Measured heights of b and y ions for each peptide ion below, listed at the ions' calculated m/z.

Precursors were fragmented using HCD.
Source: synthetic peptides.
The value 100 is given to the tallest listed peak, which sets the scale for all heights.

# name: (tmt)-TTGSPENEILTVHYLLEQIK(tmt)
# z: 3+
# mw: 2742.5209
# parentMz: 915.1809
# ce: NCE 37
m/z = 331.218 y = 15 annotation = b1
m/z = 376.276 y = 100 annotation = y1
m/z = 432.266 y = 10 annotation = b2
m/z = 489.287 y = 12 annotation = b3
m/z = 489.360 y = 54 annotation = y2
m/z = 576.319 y = 79 annotation = b4
m/z = 617.418 y = 51 annotation = y3
m/z = 636.879 y = 23 annotation = y8(2+)
m/z = 736.937 y = 4 annotation = y10(2+)
m/z = 746.461 y = 73 annotation = y4
m/z = 802.414 y = 50 annotation = b6
m/z = 804.925 y = 34 annotation = b13(2+)
m/z = 859.545 y = 71 annotation = y5
m/z = 886.457 y = 21 annotation = b14(2+)
m/z = 916.457 y = 28 annotation = b7
m/z = 942.999 y = 11 annotation = b15(2+)
m/z = 972.629 y = 64 annotation = y6
m/z = 1045.500 y = 96 annotation = b8
m/z = 1128.091 y = 5 annotation = b18(2+)
m/z = 1135.692 y = 50 annotation = y7
m/z = 1158.584 y = 38 annotation = b9
m/z = 1271.668 y = 16 annotation = b10
m/z = 1272.751 y = 38 annotation = y8
m/z = 1371.820 y = 6 annotation = y9
m/z = 1372.716 y = 15 annotation = b11
m/z = 1471.784 y = 10 annotation = b12
$$$$

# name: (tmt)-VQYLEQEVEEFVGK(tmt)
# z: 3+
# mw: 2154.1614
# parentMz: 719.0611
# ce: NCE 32
m/z = 266.686 y = 1 annotation = y3(2+)
m/z = 329.239 y = 2 annotation = b1
m/z = 376.276 y = 31 annotation = y1
m/z = 433.297 y = 100 annotation = y2
m/z = 457.297 y = 5 annotation = b2
m/z = 532.366 y = 46 annotation = y3
m/z = 620.361 y = 14 annotation = b3
m/z = 679.434 y = 24 annotation = y4
m/z = 733.445 y = 30 annotation = b4
m/z = 808.477 y = 13 annotation = y5
m/z = 862.487 y = 30 annotation = b5
m/z = 937.519 y = 14 annotation = y6
m/z = 990.546 y = 15 annotation = b6
m/z = 1036.588 y = 3 annotation = y7
m/z = 1119.588 y = 33 annotation = b7
m/z = 1218.657 y = 13 annotation = b8
m/z = 1347.699 y = 4 annotation = b9
m/z = 1476.742 y = 6 annotation = b10
$$$$

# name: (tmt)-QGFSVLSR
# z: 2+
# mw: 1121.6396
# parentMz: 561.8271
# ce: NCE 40
m/z = 175.119 y = 57 annotation = y1
m/z = 262.151 y = 9 annotation = y2
m/z = 358.229 y = 20 annotation = b1
m/z = 375.235 y = 6 annotation = y3
m/z = 415.250 y = 15 annotation = b2
m/z = 474.303 y = 5 annotation = y4
m/z = 561.336 y = 16 annotation = y5
m/z = 562.319 y = 100 annotation = b3
m/z = 649.351 y = 77 annotation = b4
m/z = 708.404 y = 6 annotation = y6
m/z = 748.419 y = 50 annotation = b5
m/z = 765.425 y = 31 annotation = y7
m/z = 861.503 y = 12 annotation = b6
$$$$